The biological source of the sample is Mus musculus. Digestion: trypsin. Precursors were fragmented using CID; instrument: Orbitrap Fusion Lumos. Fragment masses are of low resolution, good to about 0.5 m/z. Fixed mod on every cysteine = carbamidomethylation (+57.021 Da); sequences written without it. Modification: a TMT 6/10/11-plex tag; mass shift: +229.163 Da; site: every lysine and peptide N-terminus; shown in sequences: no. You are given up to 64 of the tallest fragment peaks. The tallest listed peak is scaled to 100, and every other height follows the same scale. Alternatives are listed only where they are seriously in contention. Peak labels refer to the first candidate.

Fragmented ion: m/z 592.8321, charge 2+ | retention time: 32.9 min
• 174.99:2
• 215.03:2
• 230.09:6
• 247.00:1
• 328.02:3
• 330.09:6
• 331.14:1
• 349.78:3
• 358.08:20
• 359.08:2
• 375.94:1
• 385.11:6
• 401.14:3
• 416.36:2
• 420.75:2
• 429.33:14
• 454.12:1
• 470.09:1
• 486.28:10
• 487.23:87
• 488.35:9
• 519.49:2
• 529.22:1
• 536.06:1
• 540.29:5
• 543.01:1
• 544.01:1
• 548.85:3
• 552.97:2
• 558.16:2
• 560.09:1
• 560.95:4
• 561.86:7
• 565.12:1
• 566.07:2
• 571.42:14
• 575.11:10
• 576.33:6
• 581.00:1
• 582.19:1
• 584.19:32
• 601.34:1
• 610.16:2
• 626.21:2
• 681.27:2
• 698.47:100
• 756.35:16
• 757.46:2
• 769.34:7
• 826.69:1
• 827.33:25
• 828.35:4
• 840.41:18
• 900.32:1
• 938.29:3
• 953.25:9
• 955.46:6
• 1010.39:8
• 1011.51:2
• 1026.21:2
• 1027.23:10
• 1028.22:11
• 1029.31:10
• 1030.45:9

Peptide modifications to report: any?
No, none to report.

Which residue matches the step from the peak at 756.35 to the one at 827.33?
Peak-to-peak difference 70.98; matches alanine (A), residue mass 71.04.

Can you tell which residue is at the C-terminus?
R (arginine).

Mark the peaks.
416.36 (y4); 487.23 (y5 +A); 756.35 (y8 +GPD); 827.33 (y9 +A); 358.08 (b1 +Q); 429.33 (b2 +A); 486.28 (b3 +G); 698.47 (b5 +PD); 769.34 (b6 +A); 840.41 (b7 +A); 953.25 (b8 +L); 1010.39 (b9 +G); 328.02 (y3-NH3); 330.09 (a1); 401.14 (a2); 584.19 (parent-H2O++); 359.08 (b1 M+1); 488.35 (y5 M+1); 757.46 (y8 M+1); 828.35 (y9 M+1); 1011.51 (b9 M+1)

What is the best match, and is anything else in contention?
QAGPDAALGR
Certainty: almost certain, 99%